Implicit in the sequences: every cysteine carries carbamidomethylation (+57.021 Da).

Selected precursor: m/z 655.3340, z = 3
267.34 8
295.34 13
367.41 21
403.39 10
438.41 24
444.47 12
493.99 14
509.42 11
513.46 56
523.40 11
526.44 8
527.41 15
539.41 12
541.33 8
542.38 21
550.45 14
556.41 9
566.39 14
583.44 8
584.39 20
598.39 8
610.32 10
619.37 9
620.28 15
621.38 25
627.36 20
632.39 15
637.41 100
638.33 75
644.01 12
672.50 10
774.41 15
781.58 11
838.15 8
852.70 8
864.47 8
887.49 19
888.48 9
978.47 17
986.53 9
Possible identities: {"NEQFIAALVNNEAFLDR": "99%"}
Chemical formula: C87H134N24O28; Bonds covered: 9 of 16; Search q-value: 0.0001; From protein: Uncharacterized protein (CHLRE_02g143650v5, A0A2K3E3Z3); Protein positions: 302-318; Organism: Chlamydomonas reinhardtii; Observed mass: 1962.980 Da
Ion assignments:
- y5, 621.38
- b8, 887.49
- y8, 978.47
- b7, 774.41
- b5, 632.39
- b9++, 493.99
- y4, 550.45
- b8++, 444.47
- y9++, 539.41
- b14++, 781.58
- b12++, 672.50
- y3, 403.39
- b8 13C, 888.48
- b9, 986.53
- b15++, 838.15
- y7, 864.47

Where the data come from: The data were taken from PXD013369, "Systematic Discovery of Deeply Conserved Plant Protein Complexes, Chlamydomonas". The sample originates from Chlamydomonas reinhardtii. The sample: run type: fraction series; material: whole cells; fraction: 50. The protease used was trypsin. Fragmented by CID. Low-resolution MS/MS; allow 0.5 m/z on fragment masses.